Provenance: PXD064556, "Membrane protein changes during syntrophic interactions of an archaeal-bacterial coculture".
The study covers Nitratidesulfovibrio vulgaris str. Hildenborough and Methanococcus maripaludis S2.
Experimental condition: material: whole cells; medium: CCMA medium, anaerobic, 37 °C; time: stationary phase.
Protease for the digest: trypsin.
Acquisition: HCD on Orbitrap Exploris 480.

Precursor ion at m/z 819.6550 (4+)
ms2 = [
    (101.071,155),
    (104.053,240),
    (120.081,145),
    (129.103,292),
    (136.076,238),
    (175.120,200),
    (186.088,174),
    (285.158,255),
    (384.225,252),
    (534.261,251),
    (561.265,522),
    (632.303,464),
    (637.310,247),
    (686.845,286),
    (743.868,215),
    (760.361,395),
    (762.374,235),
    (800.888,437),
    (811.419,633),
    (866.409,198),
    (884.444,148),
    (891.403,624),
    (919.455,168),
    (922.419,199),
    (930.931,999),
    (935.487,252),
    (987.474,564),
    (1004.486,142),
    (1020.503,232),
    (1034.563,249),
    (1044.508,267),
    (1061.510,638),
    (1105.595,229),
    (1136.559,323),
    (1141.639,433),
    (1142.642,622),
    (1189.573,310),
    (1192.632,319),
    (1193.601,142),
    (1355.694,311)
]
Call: AYREGHAVGAFNVNNMEIIQGIMQAGAEER
Reliability: 0.99
Other possibilities: n/a
Mods: none | Elemental formula: C139H219N43O45S2 | Monoisotopic mass: 3274.5612 Da | Share of listed intensity explained: 62% | Backbone bonds with an ion: 17 of 29 | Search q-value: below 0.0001 | Source protein: fructose-bisphosphate aldolase (fba, Q72A54) | Position in protein: 13-42 | Protein's organism: Nitratidesulfovibrio vulgaris | Precursor neutral mass: 3274.591 Da | Residues the ladder does not order: A1-E4, G5-V8, G9-N12, G26-E29
Identified fragments: [(175.120, "y1"), (561.265, "y5"), (632.303, "y6"), (760.361, "y7"), (891.403, "y8"), (1004.486, "y9"), (1061.510, "y10"), (1189.573, "y11"), (919.455, "y26(3+)"), (884.444, "b8"), (637.310, "b12(2+)"), (686.845, "b13(2+)"), (743.868, "b14(2+)"), (800.888, "b15(2+)"), (534.261, "b15(3+)"), (866.409, "b16(2+)"), (930.931, "b17(2+)"), (987.474, "b18(2+)"), (1136.559, "b21(2+)"), (922.419, "b17-NH3(2+)"), (101.071, "immonium Q"), (104.053, "immonium M"), (120.081, "immonium F"), (136.076, "immonium Y")]
Probable second peptide in the scan: QGVYSAVQDMVTTLK (2+, m/z 820.43): b2 186.088, b3 285.158, y8 935.487, y9 1034.563, y10 1105.595, y11 1192.632, y12 1355.694